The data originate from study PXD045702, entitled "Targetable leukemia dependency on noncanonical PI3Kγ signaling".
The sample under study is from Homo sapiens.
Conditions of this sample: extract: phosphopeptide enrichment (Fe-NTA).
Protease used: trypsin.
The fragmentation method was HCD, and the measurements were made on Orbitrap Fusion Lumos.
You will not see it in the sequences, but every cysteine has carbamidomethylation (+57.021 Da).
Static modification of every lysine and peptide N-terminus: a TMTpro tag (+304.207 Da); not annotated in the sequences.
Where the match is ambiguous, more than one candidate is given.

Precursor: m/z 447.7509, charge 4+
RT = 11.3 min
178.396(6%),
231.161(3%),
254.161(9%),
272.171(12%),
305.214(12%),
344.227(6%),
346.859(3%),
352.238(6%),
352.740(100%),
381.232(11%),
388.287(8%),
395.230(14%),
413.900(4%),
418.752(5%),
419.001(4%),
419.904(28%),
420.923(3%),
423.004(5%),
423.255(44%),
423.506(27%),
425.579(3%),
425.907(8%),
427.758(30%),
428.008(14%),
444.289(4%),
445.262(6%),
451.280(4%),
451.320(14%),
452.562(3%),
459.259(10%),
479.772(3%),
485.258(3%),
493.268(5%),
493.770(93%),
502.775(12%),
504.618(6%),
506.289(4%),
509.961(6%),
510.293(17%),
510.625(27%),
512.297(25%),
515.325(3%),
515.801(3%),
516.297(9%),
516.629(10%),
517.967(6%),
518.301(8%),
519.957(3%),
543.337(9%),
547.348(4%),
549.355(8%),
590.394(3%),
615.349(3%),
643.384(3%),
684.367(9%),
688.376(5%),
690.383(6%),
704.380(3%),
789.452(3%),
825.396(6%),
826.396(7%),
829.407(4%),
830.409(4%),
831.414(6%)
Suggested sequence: RAQEQS[+79.9663]PRK, very high
Mass error: +2.5 ppm | Explained intensity: 49% | Protein match: Cytokine-like nuclear factor N-PAC (GLYR1, Q49A26) | Position in protein: 162-170 | Neutral mass: 1786.974 Da | Order taken from the database: A2-E4, P7-R8
Fragment matches: y1 at 451.320, y3++ at 352.740, b1++ at 231.161, b4 at 789.452, b4++ at 395.230, b5++ at 459.259, y2-NH3 at 590.394, y3-NH3++ at 344.227, y5-H3PO4++ at 451.280, y6-H3PO4++ at 515.801, y8-H3PO4++ at 615.349, b2-NH3 at 515.325, b3-NH3 at 643.384, b6-H3PO4++ at 493.770, prec-H3PO4++++ at 423.255, int. PR at 254.161, whole tag at 305.214, prec-H3PO4++++ isotope at 423.506